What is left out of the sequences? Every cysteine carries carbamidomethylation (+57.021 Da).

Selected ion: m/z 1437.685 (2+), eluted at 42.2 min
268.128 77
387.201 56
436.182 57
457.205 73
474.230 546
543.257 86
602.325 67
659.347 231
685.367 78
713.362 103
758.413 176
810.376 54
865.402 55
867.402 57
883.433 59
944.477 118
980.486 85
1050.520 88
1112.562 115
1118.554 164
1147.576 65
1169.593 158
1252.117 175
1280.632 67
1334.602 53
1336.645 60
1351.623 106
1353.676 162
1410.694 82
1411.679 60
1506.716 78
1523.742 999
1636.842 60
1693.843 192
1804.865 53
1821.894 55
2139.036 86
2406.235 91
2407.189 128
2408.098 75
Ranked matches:
* GEQGPP(ox)GPP(ox)GFQGLP(ox)GPSGPAGEVGKP(ox)GER	70%
What each peak is: 474.230 -> y4; 602.325 -> y5; 659.347 -> y6; 758.413 -> y7; 944.477 -> y9; 1112.562 -> y11; 1169.593 -> y12; 1353.676 -> y14; 1410.694 -> y15; 1523.742 -> y16; 1636.842 -> y17; 1693.843 -> y18; 1821.894 -> y19; 2139.036 -> y22; 1118.554 -> y23^2; 1252.117 -> y26^2; 1280.632 -> y27^2; 1351.623 -> b14; 457.205 -> y4-17; 1336.645 -> y14-17; 1506.716 -> y16-17; 1804.865 -> y19-17; 1334.602 -> b14-17; 268.128 -> internal GPP(ox); 543.257 -> internal PP(ox)GFQ; 1411.679 -> y15+i

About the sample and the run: Source species: Homo sapiens. Sample conditions: material: skin, inner arm (sun-protected); extract: insoluble ECM fraction (CNBr digest). Protease for the digest: trypsin. Acquisition details: instrument LTQ Orbitrap Velos, fragmentation HCD.